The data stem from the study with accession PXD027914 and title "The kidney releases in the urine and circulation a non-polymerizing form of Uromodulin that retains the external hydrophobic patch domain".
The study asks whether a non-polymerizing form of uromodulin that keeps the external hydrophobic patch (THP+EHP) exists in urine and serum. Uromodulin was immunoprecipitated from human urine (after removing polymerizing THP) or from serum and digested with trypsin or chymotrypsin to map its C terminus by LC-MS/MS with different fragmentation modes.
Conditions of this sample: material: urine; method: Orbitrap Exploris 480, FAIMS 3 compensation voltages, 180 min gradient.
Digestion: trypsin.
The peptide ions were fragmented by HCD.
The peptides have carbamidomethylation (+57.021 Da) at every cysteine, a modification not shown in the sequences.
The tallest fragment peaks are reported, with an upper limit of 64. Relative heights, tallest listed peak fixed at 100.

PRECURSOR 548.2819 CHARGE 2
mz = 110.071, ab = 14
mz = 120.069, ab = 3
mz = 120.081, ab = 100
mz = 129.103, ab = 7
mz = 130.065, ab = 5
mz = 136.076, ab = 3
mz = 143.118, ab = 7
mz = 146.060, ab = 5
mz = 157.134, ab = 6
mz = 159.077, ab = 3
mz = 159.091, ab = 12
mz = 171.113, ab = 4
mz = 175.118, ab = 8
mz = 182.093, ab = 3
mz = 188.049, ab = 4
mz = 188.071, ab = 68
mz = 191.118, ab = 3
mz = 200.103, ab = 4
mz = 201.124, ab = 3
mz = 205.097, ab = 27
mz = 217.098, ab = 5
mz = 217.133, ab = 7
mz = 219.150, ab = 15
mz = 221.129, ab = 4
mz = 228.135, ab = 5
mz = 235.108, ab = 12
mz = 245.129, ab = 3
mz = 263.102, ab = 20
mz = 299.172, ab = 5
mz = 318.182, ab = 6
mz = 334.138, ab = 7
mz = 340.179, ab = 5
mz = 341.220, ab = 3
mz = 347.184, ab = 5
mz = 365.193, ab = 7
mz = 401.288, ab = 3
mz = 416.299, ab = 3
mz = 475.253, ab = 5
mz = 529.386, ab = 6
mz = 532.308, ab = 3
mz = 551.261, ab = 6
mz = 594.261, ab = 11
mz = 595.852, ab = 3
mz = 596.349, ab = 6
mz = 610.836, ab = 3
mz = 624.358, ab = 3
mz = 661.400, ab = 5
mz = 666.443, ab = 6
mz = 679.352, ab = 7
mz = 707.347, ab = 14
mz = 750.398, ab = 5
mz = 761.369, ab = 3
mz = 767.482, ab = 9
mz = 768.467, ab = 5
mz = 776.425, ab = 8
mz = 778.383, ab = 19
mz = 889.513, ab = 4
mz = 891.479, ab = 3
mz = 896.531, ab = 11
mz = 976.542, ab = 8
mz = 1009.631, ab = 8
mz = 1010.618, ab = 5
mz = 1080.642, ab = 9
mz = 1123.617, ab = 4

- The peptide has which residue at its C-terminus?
  W (tryptophan).

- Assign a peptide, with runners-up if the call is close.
  NLHGDGIALW
Confidence in the match: 95%

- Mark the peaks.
  110.07 immonium H | 159.09 immonium W | 205.10 y1 | 228.14 b2 | 318.18 y2 | 347.18 b3-H2O | 365.19 b3 | 594.26 b6 | 679.35 a7 | 707.35 b7 | 761.37 b8-NH3 | 778.38 b8 | 891.48 b9

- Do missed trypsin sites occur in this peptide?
  Zero.

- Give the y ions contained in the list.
  y1 and y2.

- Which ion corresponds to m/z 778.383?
  m/z 778.383 = b8; the first 8 residues (NLHGDGIA), charge 1+.